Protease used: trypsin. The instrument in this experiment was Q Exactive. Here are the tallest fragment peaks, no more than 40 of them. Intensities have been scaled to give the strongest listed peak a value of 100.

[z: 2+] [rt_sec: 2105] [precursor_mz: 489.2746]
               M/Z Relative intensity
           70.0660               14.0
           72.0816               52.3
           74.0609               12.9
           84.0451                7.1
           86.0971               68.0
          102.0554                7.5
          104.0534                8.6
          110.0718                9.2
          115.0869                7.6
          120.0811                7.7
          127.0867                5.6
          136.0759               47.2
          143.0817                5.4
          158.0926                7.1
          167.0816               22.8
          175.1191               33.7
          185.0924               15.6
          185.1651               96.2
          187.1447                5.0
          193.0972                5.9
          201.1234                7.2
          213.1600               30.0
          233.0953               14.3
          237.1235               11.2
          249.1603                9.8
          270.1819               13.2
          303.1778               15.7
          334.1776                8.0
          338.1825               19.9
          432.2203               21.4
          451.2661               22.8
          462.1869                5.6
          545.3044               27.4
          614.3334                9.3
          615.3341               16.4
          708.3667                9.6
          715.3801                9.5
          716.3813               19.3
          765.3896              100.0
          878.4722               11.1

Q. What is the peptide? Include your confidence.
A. VLGYIEAGR
Match probability: 0.99
Next best: none in contention

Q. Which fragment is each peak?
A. y1+ +R at 175.1191, y3+ +AG at 303.1778, y4+ +E at 432.2203, y5+ +I at 545.3044, y6+ +Y at 708.3667, y7+ +G at 765.3896, y8+ +L at 878.4722, b2+ +VL at 213.1600, b3+ +G at 270.1819, y1-NH3+ at 158.0926, a2+ at 185.1651, int. LGY at 334.1776, imm(V) at 72.0816, imm(E-H2O) at 84.0451, imm(L/I) at 86.0971, imm(E) at 102.0554, imm(Y) at 136.0759

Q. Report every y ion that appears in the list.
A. y1, y3, y4, y5, y6, y7 and y8.